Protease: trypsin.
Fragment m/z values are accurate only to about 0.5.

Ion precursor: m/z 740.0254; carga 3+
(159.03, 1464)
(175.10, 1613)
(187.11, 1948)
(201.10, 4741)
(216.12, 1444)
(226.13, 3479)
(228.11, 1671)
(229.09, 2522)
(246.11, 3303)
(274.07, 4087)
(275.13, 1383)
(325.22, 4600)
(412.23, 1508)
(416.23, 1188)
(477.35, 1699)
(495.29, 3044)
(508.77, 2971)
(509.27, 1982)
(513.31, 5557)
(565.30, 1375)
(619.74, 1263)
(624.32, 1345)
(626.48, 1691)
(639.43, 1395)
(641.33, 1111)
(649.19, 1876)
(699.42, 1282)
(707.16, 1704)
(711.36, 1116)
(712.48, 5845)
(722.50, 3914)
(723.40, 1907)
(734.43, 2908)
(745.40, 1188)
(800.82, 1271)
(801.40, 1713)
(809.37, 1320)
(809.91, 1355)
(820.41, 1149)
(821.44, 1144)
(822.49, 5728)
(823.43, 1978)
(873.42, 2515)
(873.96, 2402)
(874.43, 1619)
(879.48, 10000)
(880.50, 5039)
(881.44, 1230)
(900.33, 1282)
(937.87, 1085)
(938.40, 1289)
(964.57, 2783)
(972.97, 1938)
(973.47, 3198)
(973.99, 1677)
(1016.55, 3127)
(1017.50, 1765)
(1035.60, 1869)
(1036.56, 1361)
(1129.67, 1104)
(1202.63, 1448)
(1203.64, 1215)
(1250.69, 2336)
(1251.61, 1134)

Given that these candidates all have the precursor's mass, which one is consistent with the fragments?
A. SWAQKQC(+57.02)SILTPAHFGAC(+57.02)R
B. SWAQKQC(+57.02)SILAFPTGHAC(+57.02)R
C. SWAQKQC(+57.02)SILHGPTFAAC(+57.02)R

Selected: C, SWAQKQC(+57.02)SILHGPTFAAC(+57.02)R.

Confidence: 99%
Interpreted peaks:
| m/z | ion |
|---|---|
| 175.10 | y1 |
| 477.35 | y4 |
| 624.32 | y5 |
| 822.49 | y7 |
| 879.48 | y8 |
| 1016.55 | y9 |
| 508.77 | y9²⁺ |
| 1129.67 | y10 |
| 565.30 | y10²⁺ |
| 745.40 | y13²⁺ |
| 809.37 | y14²⁺ |
| 873.42 | y15²⁺ |
| 937.87 | y16²⁺ |
| 973.47 | y17²⁺ |
| 649.19 | y17³⁺ |
| 274.07 | b2 |
| 1202.63 | b10 |
| 712.48 | b6-NH3 |
| 246.11 | a2 |
| 711.36 | b6-H2O or y18³⁺ |
| 734.43 | p-H2O³⁺ |
| 159.03 | immonium W |
| 823.43 | y7 13C |
| 880.50 | y8 13C |
| 1017.50 | y9 13C |
| 1203.64 | b10 13C |